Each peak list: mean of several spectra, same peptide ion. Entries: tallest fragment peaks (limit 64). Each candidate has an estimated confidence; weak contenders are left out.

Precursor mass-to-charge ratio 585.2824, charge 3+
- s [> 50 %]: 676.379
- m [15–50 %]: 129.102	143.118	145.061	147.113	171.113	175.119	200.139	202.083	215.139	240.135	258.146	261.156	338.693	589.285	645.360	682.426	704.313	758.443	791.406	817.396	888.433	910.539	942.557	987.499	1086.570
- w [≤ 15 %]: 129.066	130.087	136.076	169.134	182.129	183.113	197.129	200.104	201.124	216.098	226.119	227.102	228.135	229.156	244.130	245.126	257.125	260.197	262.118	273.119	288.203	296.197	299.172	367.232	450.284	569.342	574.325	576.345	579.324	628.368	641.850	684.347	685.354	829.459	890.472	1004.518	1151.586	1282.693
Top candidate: SGGAQMAFNVDPEFKR (confident)
Modified residues: none
Calculated monoisotopic mass: 1752.8254 Da
Bonds covered: 11 of 15
Order taken from the database: S1-G2, Q5-A7, F14-K15
Labelled peaks:
m/z 175.119: y1
m/z 450.284: y3
m/z 579.324: y4
m/z 676.379: y5
m/z 338.693: y5++
m/z 791.406: y6
m/z 890.472: y7
m/z 1004.518: y8
m/z 1151.586: y9
m/z 145.061: b2
m/z 202.083: b3
m/z 273.119: b4
m/z 987.499: y8-NH3
m/z 245.126: a4
m/z 257.125: internal GAQ

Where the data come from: Taxonomy: Escherichia coli. Note that fragmentation was by HCD.